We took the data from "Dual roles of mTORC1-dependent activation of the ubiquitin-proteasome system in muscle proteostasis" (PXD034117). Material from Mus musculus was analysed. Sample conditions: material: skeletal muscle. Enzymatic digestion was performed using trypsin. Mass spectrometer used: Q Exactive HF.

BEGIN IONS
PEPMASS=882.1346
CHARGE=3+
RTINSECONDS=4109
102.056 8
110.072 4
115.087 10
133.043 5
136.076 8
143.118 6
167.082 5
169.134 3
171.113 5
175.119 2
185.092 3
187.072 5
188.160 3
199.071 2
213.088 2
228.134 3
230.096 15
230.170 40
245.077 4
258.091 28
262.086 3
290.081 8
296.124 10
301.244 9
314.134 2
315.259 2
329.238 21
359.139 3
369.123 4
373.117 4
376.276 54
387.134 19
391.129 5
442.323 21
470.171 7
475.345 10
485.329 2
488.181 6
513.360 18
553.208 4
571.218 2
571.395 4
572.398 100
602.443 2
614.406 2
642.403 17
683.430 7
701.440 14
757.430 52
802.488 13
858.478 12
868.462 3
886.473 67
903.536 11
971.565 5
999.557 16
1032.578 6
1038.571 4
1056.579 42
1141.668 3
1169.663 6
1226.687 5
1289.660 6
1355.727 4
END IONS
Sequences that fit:
1. [TMT6plex]-VLAEN[Deamidated]EIGIGEPC[Carbamidomethyl]ETTEPVK[TMT6plex], 0.99
Monoisotopic mass: 2643.3719 Da
Share of listed intensity explained: 90%
From protein: Titin (Ttn, A2ASS6)
Residues: 29228-29247
Protein's organism: Mus musculus
Neutral mass: 2643.382 Da
Order taken from the database: P12-C13
Peaks accounted for:
ion	m/z
y1	376.276
y2	475.345
y3	572.398
y4	701.440
y5	802.488
y6	903.536
y7	1032.578
y9	1289.660
b1	329.238
b2	442.323
b3	513.360
b4	642.403
b5	757.430
b6	886.473
b7	999.557
b8	1056.579
b9	1169.663
b10	1226.687
b11	1355.727
y4-H2O	683.430
b6-H2O	868.462
b8-H2O	1038.571
a1	301.244
a4	614.406
a6	858.478
a7	971.565
a9	1141.668
IG-CO internal	143.118
IG internal	171.113
GE internal	187.072
GIG internal	228.134
PC[Carbamidomethyl]-CO internal	230.096
EN[Deamidated] internal	245.077
PC[Carbamidomethyl] internal	258.091
C[Carbamidomethyl]E-CO internal	262.086
C[Carbamidomethyl]E internal	290.081
EPC[Carbamidomethyl]-H2O internal	369.123
C[Carbamidomethyl]ET-H2O internal	373.117
EPC[Carbamidomethyl] internal	387.134
C[Carbamidomethyl]ET internal	391.129
PC[Carbamidomethyl]ET internal	488.181
E immonium	102.056
C(cam) immonium	133.043
cleaved tag	230.170